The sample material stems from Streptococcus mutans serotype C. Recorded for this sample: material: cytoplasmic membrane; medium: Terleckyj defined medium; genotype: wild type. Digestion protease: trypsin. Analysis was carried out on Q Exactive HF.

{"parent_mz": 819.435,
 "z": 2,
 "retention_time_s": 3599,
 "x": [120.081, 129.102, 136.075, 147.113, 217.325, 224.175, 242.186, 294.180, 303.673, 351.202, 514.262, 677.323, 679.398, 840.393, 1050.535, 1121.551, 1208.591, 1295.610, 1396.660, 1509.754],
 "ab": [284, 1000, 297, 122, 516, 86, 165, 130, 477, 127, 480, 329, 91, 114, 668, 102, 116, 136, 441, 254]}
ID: KLTSSAPIYYYGFK - 99%
Mods: none
Elemental formula: C80H116N16O21
Monoisotopic mass: 1636.8501 Da
Explained intensity: 82%
Cleavages seen: 12 of 13
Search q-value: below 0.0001
Species: Streptococcus mutans
Neutral mass: 1636.855 Da
Stretches of unproven order: P7-I8
Fragment assignments: 129.10 [y1-H2O]; 1050.54 [y8]; 514.26 [y4]; 1396.66 [y12]; 677.32 [y5]; 136.08 [Y immonium]; 120.08 [F immonium]; 1509.75 [y13]; 242.19 [b2]; 1295.61 [y11]; 294.18 [y2]; 351.20 [y3]; 147.11 [y1]; 1208.59 [y10]; 840.39 [y6]; 1121.55 [y9]; 224.18 [b2-H2O]